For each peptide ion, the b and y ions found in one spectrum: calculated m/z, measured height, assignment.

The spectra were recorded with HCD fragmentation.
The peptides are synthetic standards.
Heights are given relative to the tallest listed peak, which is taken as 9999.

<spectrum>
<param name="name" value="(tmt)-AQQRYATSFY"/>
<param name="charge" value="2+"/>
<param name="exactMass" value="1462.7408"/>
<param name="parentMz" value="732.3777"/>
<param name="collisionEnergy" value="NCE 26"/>
<mz>182.081 301.207 329.150 416.182 429.266 438.748 474.267 517.229 524.790 557.324 568.307 641.841 713.426 907.431 947.526 1035.489 1048.574 1135.606 1163.548 1282.674</mz>
<intensity>700 1100 1600 300 700 500 900 200 1300 400 3798 9999 600 400 400 400 500 800 1500 300</intensity>
<annotation>"y1" "b1" "y2" "y3" "b2" "b5++" "b6++" "y4" "b7++" "b3" "b8++" "b9++" "b4" "y7" "b6" "y8" "b7" "b8" "y9" "b9"</annotation>
</spectrum>

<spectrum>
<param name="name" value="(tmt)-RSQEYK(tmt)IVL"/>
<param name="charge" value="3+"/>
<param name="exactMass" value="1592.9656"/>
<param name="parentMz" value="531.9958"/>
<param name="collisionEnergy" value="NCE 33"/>
<mz>132.102 193.639 231.170 237.155 301.185 365.706 447.238 473.303 604.858 625.867 682.409 701.512 731.943 864.576</mz>
<intensity>2857 1429 5714 2142 1429 9999 2142 1429 2142 5714 5000 1429 1429 2142</intensity>
<annotation>"y1" "b1++" "y2" "b2++" "b3++" "b4++" "b5++" "b2" "y8++" "b6++" "b7++" "y4" "b8++" "y5"</annotation>
</spectrum>

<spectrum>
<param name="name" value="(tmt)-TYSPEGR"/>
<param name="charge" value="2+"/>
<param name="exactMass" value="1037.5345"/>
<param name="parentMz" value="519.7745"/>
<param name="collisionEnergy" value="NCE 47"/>
<mz>175.119 232.140 331.218 458.236 494.281 545.268 581.313 708.331 807.409</mz>
<intensity>7597 9999 4899 1999 5000 1600 6699 1000 900</intensity>
<annotation>"y1" "y2" "b1" "y4" "b2" "y5" "b3" "y6" "b5"</annotation>
</spectrum>

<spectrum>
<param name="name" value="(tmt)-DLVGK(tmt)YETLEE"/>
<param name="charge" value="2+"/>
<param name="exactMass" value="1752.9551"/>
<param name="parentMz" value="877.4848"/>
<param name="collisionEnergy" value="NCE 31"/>
<mz>277.103 345.197 458.281 486.318 557.350 567.850 614.371 632.371 682.895 739.437 803.958 971.629 1134.692 1140.599 1197.620 1263.735 1296.688 1409.773</mz>
<intensity>400 6298 3200 2300 3200 2199 700 7299 7201 7597 9999 500 400 400 1500 400 400 800</intensity>
<annotation>"y2" "b1" "b2" "b5++" "b3" "b6++" "b4" "b7++" "b8++" "b9++" "b10++" "b5" "b6" "y7" "y8" "b7" "y9" "y10"</annotation>
</spectrum>

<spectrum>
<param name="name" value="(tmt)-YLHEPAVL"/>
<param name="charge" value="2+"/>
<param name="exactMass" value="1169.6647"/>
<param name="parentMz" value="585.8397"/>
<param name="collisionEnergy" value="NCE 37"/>
<mz>132.102 231.170 302.207 386.713 393.234 399.260 435.240 470.758 506.318 520.292 643.377 772.419 940.509</mz>
<intensity>300 1100 100 7201 1999 700 9999 4199 5200 300 3899 4499 300</intensity>
<annotation>"y1" "y2" "y3" "b4++" "b1" "y4" "b5++" "b6++" "b2" "b7++" "b3" "b4" "b6"</annotation>
</spectrum>

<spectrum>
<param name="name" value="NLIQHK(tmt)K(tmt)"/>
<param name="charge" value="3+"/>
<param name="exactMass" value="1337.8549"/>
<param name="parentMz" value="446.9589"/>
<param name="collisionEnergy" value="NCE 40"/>
<mz>228.134 341.218 367.270 376.276 435.800 499.829 556.371 733.534</mz>
<intensity>5400 1200 8798 9999 9101 3501 2300 700</intensity>
<annotation>"b2" "b3" "y2++" "y1" "y3++" "y4++" "y5++" "y2"</annotation>
</spectrum>

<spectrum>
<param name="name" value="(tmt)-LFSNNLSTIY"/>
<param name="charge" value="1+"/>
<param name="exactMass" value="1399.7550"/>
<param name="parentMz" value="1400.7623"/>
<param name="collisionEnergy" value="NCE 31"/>
<mz>343.254 490.323 577.355 691.398 805.441 918.525 1005.557 1106.604 1219.688</mz>
<intensity>3401 3601 2300 3701 9999 7900 6801 6298 3899</intensity>
<annotation>"b1" "b2" "b3" "b4" "b5" "b6" "b7" "b8" "b9"</annotation>
</spectrum>

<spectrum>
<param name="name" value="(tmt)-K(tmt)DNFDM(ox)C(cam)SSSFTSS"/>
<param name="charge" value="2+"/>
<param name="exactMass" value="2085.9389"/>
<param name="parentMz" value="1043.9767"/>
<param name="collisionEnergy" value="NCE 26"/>
<mz>193.082 294.130 587.428 615.262 693.333 702.455 736.849 780.365 816.498 823.881 897.416 947.939 963.566 991.455 1009.360 1078.593 1225.629</mz>
<intensity>513 1025 1282 513 1794 5126 2820 4870 1025 6923 8974 9999 769 6410 1538 5898 769</intensity>
<annotation>"y2" "y3" "b1" "y6" "b7++" "b2" "b8++" "b9++" "b3" "b10++" "b11++" "b12++" "b4" "b13++" "y9" "b5" "b6"</annotation>
</spectrum>

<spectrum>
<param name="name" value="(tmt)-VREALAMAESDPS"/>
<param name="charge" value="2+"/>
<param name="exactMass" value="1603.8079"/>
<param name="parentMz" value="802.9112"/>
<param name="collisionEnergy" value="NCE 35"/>
<mz>203.103 318.130 329.239 435.274 485.340 500.794 536.313 600.834 614.382 644.350 685.419 701.864 798.503 869.541 1000.581 1071.618 1200.661 1287.693 1402.720</mz>
<intensity>9999 700 400 1400 200 2400 2300 3501 200 1000 200 8197 300 800 500 400 500 200 1400</intensity>
<annotation>"y2" "y3" "b1" "b6++" "b2" "b7++" "b8++" "b9++" "b3" "b10++" "b4" "b11++" "b5" "b6" "b7" "b8" "b9" "b10" "b11"</annotation>
</spectrum>

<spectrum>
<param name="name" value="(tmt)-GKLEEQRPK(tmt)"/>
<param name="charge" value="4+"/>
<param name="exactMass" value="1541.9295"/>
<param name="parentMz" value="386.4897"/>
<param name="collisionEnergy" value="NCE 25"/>
<mz>208.147 237.168 315.218 376.276 376.891 379.248 415.287 443.769 473.328 508.290 528.371 564.832</mz>
<intensity>100 200 600 600 500 2700 9599 8998 1000 9999 1700 3601</intensity>
<annotation>"b2++" "y2++" "y3++" "y1" "y7+++" "y4++" "b2" "y5++" "y2" "y6++" "b3" "y7++"</annotation>
</spectrum>

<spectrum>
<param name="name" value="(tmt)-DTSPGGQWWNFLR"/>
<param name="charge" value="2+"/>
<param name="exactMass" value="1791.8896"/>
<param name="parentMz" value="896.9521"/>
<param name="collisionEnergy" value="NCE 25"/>
<mz>175.119 288.203 345.197 435.271 446.245 533.277 549.314 630.817 687.351 744.373 872.431 921.473 1049.532 1058.510 1163.574 1260.627 1347.659 1358.633 1448.707 1505.701 1618.785</mz>
<intensity>3701 700 6899 700 3000 9999 1400 900 600 500 2600 1000 400 2199 900 8998 2800 1300 5000 1000 1899</intensity>
<annotation>"y1" "y2" "b1" "y3" "b2" "b3" "y4" "y10++" "b5" "b6" "b7" "y6" "y7" "b8" "y9" "y10" "y11" "b10" "y12" "b11" "b12"</annotation>
</spectrum>

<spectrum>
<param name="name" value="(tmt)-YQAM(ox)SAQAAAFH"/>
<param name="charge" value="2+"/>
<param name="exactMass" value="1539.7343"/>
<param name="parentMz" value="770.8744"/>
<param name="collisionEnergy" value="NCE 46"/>
<mz>156.077 303.145 358.180 374.182 393.234 445.219 521.292 592.329 739.365 826.397 897.434 1025.492</mz>
<intensity>9999 1300 100 300 1800 200 2800 2800 700 600 400 200</intensity>
<annotation>"y1" "y2" "y7++" "y3" "b1" "y4" "b2" "b3" "b4" "b5" "b6" "b7"</annotation>
</spectrum>

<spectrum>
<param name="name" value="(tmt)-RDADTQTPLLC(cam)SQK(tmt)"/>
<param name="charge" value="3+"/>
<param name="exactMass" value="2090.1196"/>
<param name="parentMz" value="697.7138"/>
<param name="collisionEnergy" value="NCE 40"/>
<mz>193.639 251.153 286.671 344.185 376.202 376.276 386.271 394.709 458.738 504.334 509.262 537.813 557.788 572.335 591.366 614.330 670.872 687.362 751.397 760.403 788.410 864.481 916.469 977.565 1017.516 1074.618 1114.569 1175.666 1227.653 1340.737 1404.772</mz>
<intensity>100 1400 300 7797 400 5898 700 1000 4799 3601 3501 300 3100 400 7499 2800 500 4299 9999 200 1100 5600 2199 1700 1800 2900 100 200 900 200 100</intensity>
<annotation>"b1++" "b2++" "b3++" "b4++" "y4++" "y1" "b1" "b5++" "b6++" "y2" "b7++" "y7++" "b8++" "b3" "y3" "b9++" "b10++" "b4" "y4" "y11++" "b5" "y5" "b6" "y6" "b7" "y7" "b8" "y8" "b9" "b10" "y10"</annotation>
</spectrum>